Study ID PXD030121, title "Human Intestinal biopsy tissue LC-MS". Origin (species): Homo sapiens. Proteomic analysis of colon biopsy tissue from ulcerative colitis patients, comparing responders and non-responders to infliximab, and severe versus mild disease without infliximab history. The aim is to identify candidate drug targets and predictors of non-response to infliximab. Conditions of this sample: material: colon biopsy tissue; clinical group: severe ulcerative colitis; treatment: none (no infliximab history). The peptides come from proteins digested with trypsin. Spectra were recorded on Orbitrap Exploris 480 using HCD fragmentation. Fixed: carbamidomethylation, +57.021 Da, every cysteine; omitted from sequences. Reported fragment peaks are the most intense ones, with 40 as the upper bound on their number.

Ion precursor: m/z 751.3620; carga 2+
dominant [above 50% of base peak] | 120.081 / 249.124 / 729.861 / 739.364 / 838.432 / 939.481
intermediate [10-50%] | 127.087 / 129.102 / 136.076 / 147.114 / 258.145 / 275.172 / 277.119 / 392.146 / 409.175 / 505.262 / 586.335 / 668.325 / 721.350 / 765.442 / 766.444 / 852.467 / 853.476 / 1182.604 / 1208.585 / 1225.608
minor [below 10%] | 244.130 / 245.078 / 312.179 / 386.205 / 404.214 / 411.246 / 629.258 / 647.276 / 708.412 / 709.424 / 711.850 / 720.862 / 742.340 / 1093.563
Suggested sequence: FEDK[Carbamyl]TVAYTEQK
Conf.: probable
Other contenders: none in contention
PTMs: carbamylation on K4
Monoisotopic mass: 1500.7096 Da
Precursor error: -0.1 ppm
Observed mass: 1500.709 Da
Identified fragments: y1 +K at 147.11, y2 +Q at 275.17, y3 +E at 404.21, y4 +T at 505.26, y5 +Y at 668.33, y6 +A at 739.36, y7 +V at 838.43, y8 +T at 939.48, y10 +DK[Carbamyl] at 1225.61, b2 +FE at 277.12, b3 +D at 392.15, y1-18 at 129.10, y2-17 at 258.15, y3-18 at 386.21, y6-18 at 721.35, y9-17 at 1093.56, y10-17 at 1208.59, a2 at 249.12, internal-ED at 245.08, immonium F at 120.08, immonium Y at 136.08